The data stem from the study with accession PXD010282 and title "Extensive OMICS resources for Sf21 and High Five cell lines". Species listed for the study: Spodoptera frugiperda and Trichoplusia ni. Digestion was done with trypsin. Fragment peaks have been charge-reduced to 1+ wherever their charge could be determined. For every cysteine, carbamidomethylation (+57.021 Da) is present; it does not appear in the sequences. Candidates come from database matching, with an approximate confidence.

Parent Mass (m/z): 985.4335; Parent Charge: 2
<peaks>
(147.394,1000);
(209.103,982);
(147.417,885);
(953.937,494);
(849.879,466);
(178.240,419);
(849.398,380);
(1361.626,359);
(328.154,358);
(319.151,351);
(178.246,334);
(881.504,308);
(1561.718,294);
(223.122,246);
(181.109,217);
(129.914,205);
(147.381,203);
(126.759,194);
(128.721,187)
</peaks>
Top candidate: AHHAQGETTMGLDM[+15.9949]QNGR
Assignment confidence: less likely
Alternative assignments: AHHAQGETTM[+15.9949]GLDMQNGR - less likely
Measured neutral mass: 1968.852 Da
Peak annotations, assuming the first:
181.109  a2
209.103  b2
328.154  b3-H2O
849.398  y7